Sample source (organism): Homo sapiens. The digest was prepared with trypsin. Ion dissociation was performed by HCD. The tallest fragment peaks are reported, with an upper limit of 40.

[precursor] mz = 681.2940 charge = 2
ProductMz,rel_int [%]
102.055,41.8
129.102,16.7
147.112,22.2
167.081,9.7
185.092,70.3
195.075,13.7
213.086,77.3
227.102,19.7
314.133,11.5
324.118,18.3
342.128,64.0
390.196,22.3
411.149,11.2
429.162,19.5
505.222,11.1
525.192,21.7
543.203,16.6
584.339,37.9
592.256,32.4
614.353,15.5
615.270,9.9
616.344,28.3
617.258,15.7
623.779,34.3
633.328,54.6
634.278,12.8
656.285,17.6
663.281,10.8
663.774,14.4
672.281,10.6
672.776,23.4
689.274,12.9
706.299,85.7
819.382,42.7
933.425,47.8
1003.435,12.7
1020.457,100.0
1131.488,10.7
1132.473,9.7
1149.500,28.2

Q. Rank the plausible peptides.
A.
1. DPESNINSDNEK, confident

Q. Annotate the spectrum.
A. y1 = 147.112; y3 = 390.196; y4 = 505.222; y5 = 592.256; y6 = 706.299; y7 = 819.382; y8 = 933.425; y9 = 1020.457; y10 = 1149.500; y11 2+ = 623.779; b2 = 213.086; b3 = 342.128; b4 = 429.162; b5 = 543.203; b6 = 656.285; y1-H2O = 129.102; y6-NH3 = 689.274; y9-NH3 = 1003.435; y10-H2O = 1131.488; y10-NH3 = 1132.473; y11-NH3 2+ = 615.270; b2-H2O = 195.075; b3-H2O = 324.118; b4-H2O = 411.149; b5-H2O = 525.192; a2 = 185.092; a3 = 314.133; parent-H2O 2+ = 672.281; parent-NH3 2+ = 672.776; int PE = 227.102; Imm-E = 102.055

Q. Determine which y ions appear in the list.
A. y1, y3, y4, y5, y6, y7, y8, y9, y10 and y11.

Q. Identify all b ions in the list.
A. b2, b3, b4, b5 and b6.